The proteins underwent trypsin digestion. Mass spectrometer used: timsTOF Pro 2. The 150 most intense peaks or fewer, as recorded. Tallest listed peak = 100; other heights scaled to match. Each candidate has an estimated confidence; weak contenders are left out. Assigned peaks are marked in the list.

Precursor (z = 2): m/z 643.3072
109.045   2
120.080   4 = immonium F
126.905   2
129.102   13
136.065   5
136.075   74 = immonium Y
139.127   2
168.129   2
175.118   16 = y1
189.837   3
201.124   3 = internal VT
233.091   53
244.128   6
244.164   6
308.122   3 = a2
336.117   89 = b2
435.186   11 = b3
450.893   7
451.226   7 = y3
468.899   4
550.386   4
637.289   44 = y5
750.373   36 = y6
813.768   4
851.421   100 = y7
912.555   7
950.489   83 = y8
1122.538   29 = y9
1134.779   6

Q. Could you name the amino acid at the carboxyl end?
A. It is arginine (R).

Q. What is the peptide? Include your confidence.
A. YD(+57.02)VTLGEFER, probable

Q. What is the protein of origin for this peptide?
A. Chromosome undetermined scaffold_119, whole genome shotgun sequence (GSPATT00012074001, A0BNY3), residues 79 to 88 (other genes whose proteins hold it: 1).

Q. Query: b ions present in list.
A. b2 and b3.